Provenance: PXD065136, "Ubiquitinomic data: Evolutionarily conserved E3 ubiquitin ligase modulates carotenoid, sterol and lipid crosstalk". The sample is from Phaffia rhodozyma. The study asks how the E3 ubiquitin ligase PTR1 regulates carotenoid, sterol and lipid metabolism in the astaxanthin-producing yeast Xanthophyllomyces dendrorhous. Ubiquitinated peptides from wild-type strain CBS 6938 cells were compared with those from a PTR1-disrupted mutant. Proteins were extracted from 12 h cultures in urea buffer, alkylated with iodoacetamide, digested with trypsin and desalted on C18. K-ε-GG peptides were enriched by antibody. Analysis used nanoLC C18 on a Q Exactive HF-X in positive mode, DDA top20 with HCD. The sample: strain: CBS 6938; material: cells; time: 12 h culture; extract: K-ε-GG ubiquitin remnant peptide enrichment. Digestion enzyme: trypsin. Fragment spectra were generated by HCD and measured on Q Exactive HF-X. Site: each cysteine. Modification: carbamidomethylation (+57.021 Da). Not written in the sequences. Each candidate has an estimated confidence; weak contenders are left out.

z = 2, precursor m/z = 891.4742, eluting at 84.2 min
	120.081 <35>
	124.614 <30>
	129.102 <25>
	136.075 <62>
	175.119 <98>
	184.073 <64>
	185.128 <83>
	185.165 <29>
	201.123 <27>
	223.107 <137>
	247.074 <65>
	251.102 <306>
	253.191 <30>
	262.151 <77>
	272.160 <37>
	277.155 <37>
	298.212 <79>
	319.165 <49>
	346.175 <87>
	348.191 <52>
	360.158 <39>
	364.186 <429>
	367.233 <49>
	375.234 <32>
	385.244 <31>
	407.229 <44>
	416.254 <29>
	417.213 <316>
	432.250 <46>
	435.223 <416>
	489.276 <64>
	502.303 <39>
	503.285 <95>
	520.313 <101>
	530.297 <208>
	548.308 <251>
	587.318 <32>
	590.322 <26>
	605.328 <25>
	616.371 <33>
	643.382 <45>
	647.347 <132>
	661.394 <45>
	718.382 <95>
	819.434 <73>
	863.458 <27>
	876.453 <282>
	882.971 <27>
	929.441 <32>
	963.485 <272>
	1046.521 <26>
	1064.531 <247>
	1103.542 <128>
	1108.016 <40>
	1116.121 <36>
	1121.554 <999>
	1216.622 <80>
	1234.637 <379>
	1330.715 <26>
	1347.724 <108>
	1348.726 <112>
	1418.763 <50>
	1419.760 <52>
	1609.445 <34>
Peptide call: SYLALLGTSGTAGTNLSR
Est. probability: 99%
Modifications: none
Chemical formula: C76H128N22O27
Theoretical neutral mass: 1780.9319 Da
Matched intensity: 87%
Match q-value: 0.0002
Protein: UspA (A0A0F7SSK8)
Protein positions: 293-310
Protein's organism: Phaffia rhodozyma
Observed mass: 1780.934 Da
Residues the ladder does not order: S1-Y2
Explained peaks:
175.119,y(1) +R
262.151,y(2) +S
375.234,y(3) +L
489.276,y(4) +N
590.322,y(5) +T
647.347,y(6) +G
718.382,y(7) +A
819.434,y(8) +T
876.453,y(9) +G
963.485,y(10) +S
1064.531,y(11) +T
1121.554,y(12) +G
1234.637,y(13) +L
1347.724,y(14) +L
1418.763,y(15) +A
251.102,b(2) +SY
364.186,b(3) +L
435.223,b(4) +A
548.308,b(5) +L
661.394,b(6) +L
1046.521,y(11)-H2O
1103.542,y(12)-H2O
1216.622,y(13)-H2O
346.175,b(3)-H2O
417.213,b(4)-H2O
530.297,b(5)-H2O
643.382,b(6)-H2O
223.107,a(2)
407.229,a(4)
520.313,a(5)
185.128,int(LA)
201.123,int(LS)
272.160,int(LGT)
277.155,int(YL)
298.212,int(LAL)
348.191,int(YLA)
385.244,int(LLGT)
136.075,Imm-Y
1348.726,y(14) iso1
1419.760,y(15) iso1